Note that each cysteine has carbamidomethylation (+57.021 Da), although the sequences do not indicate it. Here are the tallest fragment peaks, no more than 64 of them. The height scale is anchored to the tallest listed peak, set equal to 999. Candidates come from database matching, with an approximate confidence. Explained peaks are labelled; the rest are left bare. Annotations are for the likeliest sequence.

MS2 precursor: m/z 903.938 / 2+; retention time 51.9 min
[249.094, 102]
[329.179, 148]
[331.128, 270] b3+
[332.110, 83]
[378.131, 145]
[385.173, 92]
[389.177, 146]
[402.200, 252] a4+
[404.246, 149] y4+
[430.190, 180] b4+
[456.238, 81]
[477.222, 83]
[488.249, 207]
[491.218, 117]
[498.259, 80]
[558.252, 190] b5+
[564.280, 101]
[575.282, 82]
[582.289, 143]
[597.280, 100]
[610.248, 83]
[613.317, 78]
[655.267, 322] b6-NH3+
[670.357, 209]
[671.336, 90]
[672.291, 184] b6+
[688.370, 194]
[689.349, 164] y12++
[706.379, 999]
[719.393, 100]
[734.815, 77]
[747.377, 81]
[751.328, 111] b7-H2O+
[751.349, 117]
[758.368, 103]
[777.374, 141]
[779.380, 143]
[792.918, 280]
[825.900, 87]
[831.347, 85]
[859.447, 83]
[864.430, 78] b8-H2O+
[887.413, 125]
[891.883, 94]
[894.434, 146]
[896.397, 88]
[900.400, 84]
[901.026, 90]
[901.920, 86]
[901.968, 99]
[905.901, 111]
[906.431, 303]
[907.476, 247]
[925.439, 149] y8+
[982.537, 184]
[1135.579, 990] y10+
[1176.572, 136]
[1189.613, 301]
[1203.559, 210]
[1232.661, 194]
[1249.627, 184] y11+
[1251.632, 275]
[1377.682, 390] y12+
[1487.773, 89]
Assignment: SENVQNPLFNMEGSLK (prob. 90%)
PTMs: none | Formula: C77H123N21O27S | Calculated mass: 1805.8618 Da | Explained intensity: 32% | Bond coverage: 6 of 15 | Observed mass: 1805.861 Da | Stretches of unproven order: S1-N3, P7-L8, F9-E12, G13-K16

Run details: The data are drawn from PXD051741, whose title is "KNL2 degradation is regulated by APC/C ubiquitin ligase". Sample origin: Arabidopsis thaliana. Experimental condition: extract: IgG bead affinity purification, in-gel tryptic digest. The proteins had been digested by trypsin. Note that the instrument was maXis.